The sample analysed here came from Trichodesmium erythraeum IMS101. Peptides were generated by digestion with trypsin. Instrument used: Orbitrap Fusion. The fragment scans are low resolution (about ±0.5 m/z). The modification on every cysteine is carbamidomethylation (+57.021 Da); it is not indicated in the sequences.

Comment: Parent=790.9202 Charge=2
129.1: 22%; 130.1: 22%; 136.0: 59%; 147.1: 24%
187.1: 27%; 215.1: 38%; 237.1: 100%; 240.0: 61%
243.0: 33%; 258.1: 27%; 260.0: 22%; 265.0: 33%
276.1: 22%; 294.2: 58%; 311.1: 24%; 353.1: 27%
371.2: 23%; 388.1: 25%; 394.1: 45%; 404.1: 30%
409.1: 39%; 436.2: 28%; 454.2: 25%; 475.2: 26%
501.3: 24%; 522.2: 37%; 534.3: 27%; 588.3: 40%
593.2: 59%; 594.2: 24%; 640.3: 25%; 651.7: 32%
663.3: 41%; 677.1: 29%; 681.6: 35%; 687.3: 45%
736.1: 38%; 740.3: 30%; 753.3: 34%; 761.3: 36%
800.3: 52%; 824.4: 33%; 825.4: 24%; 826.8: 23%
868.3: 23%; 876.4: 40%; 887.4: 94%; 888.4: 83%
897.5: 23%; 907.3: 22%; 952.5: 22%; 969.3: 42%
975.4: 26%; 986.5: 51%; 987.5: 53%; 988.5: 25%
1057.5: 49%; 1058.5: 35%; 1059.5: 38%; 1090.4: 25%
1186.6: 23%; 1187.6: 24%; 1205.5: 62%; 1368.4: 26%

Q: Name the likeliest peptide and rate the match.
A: IEQQLTQFALDFK (very high)

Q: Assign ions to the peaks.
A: [(129.1, "y1-H2O"), (130.1, "y1-NH3"), (147.1, "y1"), (215.1, "a2"), (243.0, "b2"), (276.1, "y2-H2O"), (294.2, "y2"), (353.1, "b3-H2O"), (371.2, "b3"), (409.1, "y3"), (522.2, "y4"), (593.2, "y5"), (740.3, "y6"), (868.3, "y7"), (952.5, "y8-NH3"), (969.3, "y8"), (1059.5, "b9")]

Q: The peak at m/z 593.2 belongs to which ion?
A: Ion: y5. m/z: 593.2. Corresponds to the last 5 residues (ALDFK), charge 1+.

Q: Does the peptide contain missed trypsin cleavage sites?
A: Missed cleavages: none.

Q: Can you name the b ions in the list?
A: b2, b3 and b9.

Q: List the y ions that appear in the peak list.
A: y1, y2, y3, y4, y5, y6, y7 and y8.